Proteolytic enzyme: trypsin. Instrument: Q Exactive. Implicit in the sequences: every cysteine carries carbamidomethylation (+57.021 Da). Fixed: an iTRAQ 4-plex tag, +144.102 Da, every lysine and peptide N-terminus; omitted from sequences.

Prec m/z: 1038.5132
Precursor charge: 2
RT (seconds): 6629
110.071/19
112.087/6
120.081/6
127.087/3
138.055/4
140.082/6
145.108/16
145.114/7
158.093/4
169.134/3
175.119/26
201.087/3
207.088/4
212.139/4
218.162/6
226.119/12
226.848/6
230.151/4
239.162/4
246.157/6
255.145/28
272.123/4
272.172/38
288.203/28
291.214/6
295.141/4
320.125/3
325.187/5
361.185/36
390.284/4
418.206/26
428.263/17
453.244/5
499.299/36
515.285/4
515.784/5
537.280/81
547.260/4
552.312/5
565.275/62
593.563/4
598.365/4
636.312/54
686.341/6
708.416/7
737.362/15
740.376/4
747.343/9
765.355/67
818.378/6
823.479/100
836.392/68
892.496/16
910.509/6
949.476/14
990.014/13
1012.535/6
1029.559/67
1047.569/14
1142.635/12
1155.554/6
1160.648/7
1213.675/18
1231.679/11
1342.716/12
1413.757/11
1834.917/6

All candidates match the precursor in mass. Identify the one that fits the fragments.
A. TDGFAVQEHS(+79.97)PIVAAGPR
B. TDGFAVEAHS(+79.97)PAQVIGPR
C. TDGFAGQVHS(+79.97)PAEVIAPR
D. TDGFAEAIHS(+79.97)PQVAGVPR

D = TDGFAEAIHS(+79.97)PQVAGVPR. The matched b and y ions number 7 for A, 7 for B, 7 for C and 14 for D.

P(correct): 90%
Marked peaks:
175.12	y1
272.17	y2
428.26	y4
499.30	y5
598.37	y6
823.48	y8
246.16	b1
361.19	b2
418.21	b3
565.28	b4
636.31	b5
765.36	b6
836.39	b7
949.48	b8
158.09	y1-NH3
255.15	y2-NH3
892.50	y9-H3PO4
1029.56	y10-H3PO4
515.29	y10-H3PO4++
1142.64	y11-H3PO4
1213.68	y12-H3PO4
1342.72	y13-H3PO4
1413.76	y14-H3PO4
547.26	b4-H2O
747.34	b6-H2O
818.38	b7-H2O
1155.55	b10-H3PO4
740.38	b13-H3PO4++
218.16	a1
537.28	a4
737.36	a6
201.09	internal AE
226.12	internal PQ
272.12	internal AEA
320.13	internal DGF
325.19	internal PQV
453.24	internal PQVAG
552.31	internal PQVAGV
110.07	imm(H)
112.09	imm(R-NH3)
120.08	imm(F)
145.11	whole tag
515.78	y10-H3PO4++ isotope